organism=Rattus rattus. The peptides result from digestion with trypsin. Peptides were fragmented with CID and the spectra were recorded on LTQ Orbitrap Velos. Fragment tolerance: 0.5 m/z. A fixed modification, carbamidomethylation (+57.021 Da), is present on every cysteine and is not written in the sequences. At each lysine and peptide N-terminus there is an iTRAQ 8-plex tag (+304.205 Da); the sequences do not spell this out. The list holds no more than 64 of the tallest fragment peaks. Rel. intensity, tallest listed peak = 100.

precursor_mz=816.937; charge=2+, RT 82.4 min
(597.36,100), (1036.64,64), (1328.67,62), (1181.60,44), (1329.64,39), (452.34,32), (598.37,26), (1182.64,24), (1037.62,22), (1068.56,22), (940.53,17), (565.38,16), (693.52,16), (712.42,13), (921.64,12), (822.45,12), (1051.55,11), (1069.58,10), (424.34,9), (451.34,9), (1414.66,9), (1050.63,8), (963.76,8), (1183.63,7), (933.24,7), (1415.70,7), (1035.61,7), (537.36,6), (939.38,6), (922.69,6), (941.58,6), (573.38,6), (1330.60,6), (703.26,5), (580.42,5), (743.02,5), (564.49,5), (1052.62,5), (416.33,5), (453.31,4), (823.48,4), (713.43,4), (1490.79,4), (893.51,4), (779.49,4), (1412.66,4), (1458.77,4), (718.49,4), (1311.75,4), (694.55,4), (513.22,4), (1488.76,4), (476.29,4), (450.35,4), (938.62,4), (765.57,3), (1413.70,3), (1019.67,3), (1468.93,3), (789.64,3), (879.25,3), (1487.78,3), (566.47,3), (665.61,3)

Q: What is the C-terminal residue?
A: That is arginine (R).

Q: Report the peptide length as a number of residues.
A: It contains 10 residues.

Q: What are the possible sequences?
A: FLQEVDFFQR
Probability: 0.99
Could also be: nothing close

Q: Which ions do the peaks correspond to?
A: 450.35 -> y3 | 597.36 -> y4 | 712.42 -> y5 | 940.53 -> y7 | 1068.56 -> y8 | 1181.60 -> y9 | 452.34 -> b1 | 565.38 -> b2 | 693.52 -> b3 | 822.45 -> b4 | 921.64 -> b5 | 1036.64 -> b6 | 1183.63 -> b7 | 1458.77 -> b9 | 580.42 -> y4-NH3 | 1050.63 -> y8-H2O | 1051.55 -> y8-NH3 | 1019.67 -> b6-NH3 | 424.34 -> a1 | 537.36 -> a2 | 665.61 -> a3 | 453.31 -> b1 M+1 | 566.47 -> b2 M+1 | 598.37 -> y4 M+1 | 694.55 -> b3 M+1 | 713.43 -> y5 M+1 | 823.48 -> b4 M+1 | 922.69 -> b5 M+1 | 941.58 -> y7 M+1 | 1037.62 -> b6 M+1 | 1052.62 -> y8-NH3 M+1 | 1069.58 -> y8 M+1 | 1182.64 -> y9 M+1

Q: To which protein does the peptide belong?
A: Integrator complex subunit 4 (Ints4, A0ABK0LSN0, Rattus norvegicus), residues 788 to 797 (other genes whose proteins hold it: 1).